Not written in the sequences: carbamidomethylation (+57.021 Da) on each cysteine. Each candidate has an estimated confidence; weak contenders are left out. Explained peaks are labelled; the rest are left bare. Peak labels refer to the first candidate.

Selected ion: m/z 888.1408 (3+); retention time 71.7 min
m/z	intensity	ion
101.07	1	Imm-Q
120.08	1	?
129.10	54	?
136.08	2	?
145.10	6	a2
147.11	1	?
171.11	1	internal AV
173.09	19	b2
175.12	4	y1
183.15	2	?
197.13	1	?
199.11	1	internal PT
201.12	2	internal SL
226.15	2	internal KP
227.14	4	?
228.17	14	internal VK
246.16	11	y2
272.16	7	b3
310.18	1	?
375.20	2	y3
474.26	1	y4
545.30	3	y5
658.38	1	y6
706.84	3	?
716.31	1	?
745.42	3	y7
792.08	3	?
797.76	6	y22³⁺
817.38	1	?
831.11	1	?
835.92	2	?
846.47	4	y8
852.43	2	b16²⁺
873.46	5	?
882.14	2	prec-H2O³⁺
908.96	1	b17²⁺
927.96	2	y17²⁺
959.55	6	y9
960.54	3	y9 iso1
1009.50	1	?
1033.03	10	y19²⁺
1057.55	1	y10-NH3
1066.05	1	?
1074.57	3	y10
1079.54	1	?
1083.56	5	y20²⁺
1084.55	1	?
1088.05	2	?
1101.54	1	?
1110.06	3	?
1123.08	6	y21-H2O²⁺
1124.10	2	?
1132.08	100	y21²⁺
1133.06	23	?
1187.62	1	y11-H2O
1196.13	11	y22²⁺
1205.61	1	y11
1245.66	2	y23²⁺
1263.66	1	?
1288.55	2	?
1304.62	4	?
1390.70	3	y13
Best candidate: TAVKPTPIILTDQGMDLTSLAVEAR and a sodium ion in place of a proton (+21.982 Da), position not fixed by the fragments
Conf.: probable
Measured neutral mass: 2661.401 Da

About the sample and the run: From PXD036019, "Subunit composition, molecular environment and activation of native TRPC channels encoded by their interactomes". Species in the dataset: Mus musculus and Rattus norvegicus. Sample conditions: material: brain plasma membrane-enriched fraction; genotype: TRPC1 knockout; treatment: affinity purification with anti-TRPC1 antibodies (1A+1B); extract: solubilised in ComplexioLyte CL-91. The sample was digested using trypsin.